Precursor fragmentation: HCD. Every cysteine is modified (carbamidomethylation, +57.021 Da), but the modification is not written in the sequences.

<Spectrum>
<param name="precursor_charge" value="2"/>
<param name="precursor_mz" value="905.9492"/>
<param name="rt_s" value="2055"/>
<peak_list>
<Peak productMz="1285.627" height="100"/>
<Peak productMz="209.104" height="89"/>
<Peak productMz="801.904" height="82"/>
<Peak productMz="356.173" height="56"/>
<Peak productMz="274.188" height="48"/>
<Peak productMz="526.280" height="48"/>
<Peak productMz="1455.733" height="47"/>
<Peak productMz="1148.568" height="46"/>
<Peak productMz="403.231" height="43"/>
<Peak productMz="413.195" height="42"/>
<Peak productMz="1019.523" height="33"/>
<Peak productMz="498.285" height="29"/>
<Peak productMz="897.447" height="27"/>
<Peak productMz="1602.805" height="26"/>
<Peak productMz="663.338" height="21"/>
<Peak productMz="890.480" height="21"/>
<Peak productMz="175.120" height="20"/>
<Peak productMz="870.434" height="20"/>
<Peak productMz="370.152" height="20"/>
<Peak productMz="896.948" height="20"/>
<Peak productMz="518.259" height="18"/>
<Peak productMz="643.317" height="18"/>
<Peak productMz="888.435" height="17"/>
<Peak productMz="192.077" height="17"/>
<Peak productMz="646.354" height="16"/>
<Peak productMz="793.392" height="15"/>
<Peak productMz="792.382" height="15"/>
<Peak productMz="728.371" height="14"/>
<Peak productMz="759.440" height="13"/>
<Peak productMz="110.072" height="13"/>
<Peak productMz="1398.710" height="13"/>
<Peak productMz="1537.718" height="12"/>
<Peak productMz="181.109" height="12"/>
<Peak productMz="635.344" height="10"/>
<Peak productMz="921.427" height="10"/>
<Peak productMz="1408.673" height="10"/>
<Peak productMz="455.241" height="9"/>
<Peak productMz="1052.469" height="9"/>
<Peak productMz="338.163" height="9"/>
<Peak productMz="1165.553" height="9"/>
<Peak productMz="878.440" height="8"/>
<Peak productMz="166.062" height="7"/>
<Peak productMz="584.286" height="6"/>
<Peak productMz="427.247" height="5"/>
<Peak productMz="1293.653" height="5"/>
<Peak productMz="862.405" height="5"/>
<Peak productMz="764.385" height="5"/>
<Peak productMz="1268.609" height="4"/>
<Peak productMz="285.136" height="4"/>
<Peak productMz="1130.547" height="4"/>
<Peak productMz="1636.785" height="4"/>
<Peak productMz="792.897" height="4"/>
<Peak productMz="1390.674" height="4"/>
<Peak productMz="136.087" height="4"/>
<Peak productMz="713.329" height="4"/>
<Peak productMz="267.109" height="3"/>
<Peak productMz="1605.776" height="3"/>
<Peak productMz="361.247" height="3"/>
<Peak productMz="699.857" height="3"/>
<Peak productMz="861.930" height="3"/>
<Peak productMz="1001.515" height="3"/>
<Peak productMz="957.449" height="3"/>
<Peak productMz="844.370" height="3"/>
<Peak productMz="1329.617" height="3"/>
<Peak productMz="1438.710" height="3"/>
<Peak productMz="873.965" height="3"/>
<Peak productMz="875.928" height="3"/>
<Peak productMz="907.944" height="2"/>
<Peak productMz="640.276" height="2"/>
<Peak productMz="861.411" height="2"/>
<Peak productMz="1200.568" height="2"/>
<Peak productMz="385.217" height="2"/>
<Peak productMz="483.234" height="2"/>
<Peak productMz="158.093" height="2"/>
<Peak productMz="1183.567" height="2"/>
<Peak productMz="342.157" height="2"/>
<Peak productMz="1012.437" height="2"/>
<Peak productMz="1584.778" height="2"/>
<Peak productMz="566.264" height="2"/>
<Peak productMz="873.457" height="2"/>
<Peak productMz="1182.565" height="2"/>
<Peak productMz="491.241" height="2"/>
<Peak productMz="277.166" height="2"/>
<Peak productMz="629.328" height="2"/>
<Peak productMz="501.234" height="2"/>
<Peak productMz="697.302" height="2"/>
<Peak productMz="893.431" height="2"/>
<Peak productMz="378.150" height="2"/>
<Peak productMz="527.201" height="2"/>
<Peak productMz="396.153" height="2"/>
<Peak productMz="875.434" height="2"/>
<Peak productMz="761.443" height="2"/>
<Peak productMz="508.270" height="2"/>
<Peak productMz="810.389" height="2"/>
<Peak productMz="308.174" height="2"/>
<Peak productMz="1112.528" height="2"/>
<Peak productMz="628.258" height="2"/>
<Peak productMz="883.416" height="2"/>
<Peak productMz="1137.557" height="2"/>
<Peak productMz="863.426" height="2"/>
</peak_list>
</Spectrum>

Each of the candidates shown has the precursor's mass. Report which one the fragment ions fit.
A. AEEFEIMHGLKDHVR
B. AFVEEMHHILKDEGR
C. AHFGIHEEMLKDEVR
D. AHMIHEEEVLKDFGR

The answer is C.

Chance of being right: 99%
Ions assigned: H immonium = 110.072 | y1-NH3 = 158.093 | y1 = 175.120 | a2 = 181.109 | b2 = 209.104 | internal HE = 267.109 | y2 = 274.188 | internal HF = 285.136 | internal GIH = 308.174 | b3-H2O = 338.163 | internal HFG = 342.157 | b3 = 356.173 | y3-H2O = 385.217 | internal HEE = 396.153 | y3 = 403.231 | b4 = 413.195 | internal HFGI = 455.241 | a5 = 498.285 | y4-NH3 = 501.234 | b5-H2O = 508.270 | y4 = 518.259 | b5 = 526.280 | y5-NH3 = 629.328 | a6 = 635.344 | y10++ = 643.317 | y5 = 646.354 | b6 = 663.338 | y11++ = 699.857 | y12++ = 728.371 | y6 = 759.440 | a7 = 764.385 | b7 = 792.382 | y13-H2O++ = 792.897 | y13-NH3++ = 793.392 | y13++ = 801.904 | b14-NH3++ = 810.389 | y14++ = 870.434 | y7-NH3 = 873.457 | y7 = 890.480 | a8 = 893.431 | p-H2O++ = 896.948 | p-NH3++ = 897.447 | b8 = 921.427 | y8-H2O = 1001.515 | y8 = 1019.523 | b9 = 1052.469 | y9-H2O = 1130.547 | a10 = 1137.557 | y9 = 1148.568 | b10 = 1165.553 | y10-NH3 = 1268.609 | y10 = 1285.627 | b11 = 1293.653 | b12-H2O = 1390.674 | y11 = 1398.710 | b12 = 1408.673 | y12-NH3 = 1438.710 | y12 = 1455.733 | b13 = 1537.718 | y13-H2O = 1584.778 | y13 = 1602.805 | b14 = 1636.785